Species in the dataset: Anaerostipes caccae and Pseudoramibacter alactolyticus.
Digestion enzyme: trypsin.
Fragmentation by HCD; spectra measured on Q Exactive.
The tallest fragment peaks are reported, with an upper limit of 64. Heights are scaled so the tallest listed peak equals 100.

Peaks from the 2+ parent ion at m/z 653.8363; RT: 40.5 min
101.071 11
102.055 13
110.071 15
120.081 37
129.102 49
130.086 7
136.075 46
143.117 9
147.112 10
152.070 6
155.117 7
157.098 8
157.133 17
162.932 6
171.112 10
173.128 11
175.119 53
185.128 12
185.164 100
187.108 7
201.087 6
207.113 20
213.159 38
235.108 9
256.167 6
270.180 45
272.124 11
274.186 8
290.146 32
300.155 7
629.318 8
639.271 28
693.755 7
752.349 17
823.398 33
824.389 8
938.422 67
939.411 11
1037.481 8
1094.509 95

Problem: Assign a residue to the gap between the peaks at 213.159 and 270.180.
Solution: A gap of 57.021 fits glycine (G), residue mass 57.021.

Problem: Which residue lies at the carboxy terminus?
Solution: It is arginine (R).

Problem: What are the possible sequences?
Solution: LVGVDALSFDDR (99%)

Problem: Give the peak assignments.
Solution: 120.081 imm. F | 129.102 int VG-CO | 157.098 int VG | 157.133 int AL-CO | 175.119 y1 | 185.128 int AL | 185.164 a2 | 207.113 int SF-CO | 213.159 b2 | 235.108 int SF | 256.167 int VGV | 270.180 b3 | 272.124 int GVD | 290.146 y2 | 300.155 int DAL | 639.271 y5 | 752.349 y6 | 823.398 y7 | 938.422 y8 | 1037.481 y9 | 1094.509 y10

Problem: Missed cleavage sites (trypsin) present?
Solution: Count: 0.